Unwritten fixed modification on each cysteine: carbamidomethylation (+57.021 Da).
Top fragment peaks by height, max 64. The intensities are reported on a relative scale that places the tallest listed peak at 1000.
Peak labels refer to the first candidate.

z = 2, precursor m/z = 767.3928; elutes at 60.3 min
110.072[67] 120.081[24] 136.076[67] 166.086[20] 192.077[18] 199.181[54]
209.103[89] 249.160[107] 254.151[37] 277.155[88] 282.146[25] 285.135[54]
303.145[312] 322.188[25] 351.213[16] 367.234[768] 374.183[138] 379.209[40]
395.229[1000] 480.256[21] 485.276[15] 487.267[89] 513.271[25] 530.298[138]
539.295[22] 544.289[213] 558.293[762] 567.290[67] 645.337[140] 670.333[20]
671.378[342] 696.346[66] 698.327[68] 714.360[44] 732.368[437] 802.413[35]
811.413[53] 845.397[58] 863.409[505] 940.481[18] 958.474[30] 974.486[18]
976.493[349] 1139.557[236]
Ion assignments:
immonium H	110.072
immonium F	120.081
immonium Y	136.076
y(1)	166.086
int AH	209.103
int IY-CO	249.160
a(3)	254.151
int IY	277.155
b(3)	282.146
y(2)-H2O	285.135
y(2)	303.145
int LAH	322.188
a(4)	367.234
y(3)	374.183
int GLAH	379.209
b(4)	395.229
y(4)	487.267
a(5)	530.298
y(5)	544.289
b(5)	558.293
y(6)	645.337
b(6)	671.378
y(7)-H2O	714.360
y(7)	732.368
b(7)	802.413
y(8)-H2O	845.397
y(8)	863.409
y(9)-H2O	958.474
y(9)	976.493
y(10)	1139.557
Putative peptide: (pyro)-QGLIYLMSTGLAHF
Confidence in the match: 99%
Also possible: none close
Modifications: cyclisation to pyroglutamate on the N-terminus
Elemental formula: C72H108N16O19S
Intensity explained: 93%
Cleavages seen: 11 of 13
From protein: Hydroperoxide isomerase ALOXE3 (ALOXE3, Q9BYJ1)
Taxon: Homo sapiens
Order taken from the database: Q1-L3

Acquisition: The sample under study is from Homo sapiens. Tandem mass spectra were obtained by HCD.